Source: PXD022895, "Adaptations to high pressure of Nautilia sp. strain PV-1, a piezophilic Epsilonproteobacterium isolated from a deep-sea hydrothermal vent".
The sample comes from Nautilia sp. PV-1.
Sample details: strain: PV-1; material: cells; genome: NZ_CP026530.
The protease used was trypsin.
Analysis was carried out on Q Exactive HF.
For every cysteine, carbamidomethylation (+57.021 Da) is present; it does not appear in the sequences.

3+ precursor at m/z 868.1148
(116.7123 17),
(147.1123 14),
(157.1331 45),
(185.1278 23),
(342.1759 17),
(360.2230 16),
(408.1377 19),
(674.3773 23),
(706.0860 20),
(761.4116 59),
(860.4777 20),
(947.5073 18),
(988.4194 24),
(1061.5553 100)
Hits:
1. ALEEMDEGILEVLVNSVSSVQNVK: 90%
Formula: C111H188N28O41S; Theoretical neutral mass: 2601.3207 Da; Precursor error: +0.7 ppm; Intensity explained: 86%; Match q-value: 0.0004; Protein: UPF0033 domain-containing protein (NAMH_1292, B9L5P7); Protein positions: 22-45; Observed mass: 2601.323 Da
Annotation: y1 = 147.1123, y3 = 360.2230, y6 = 674.3773, y7 = 761.4116, y8 = 860.4777, y9 = 947.5073, y10 = 1061.5553, b2 = 185.1278, b9 = 988.4194, a2 = 157.1331, VQN internal = 342.1759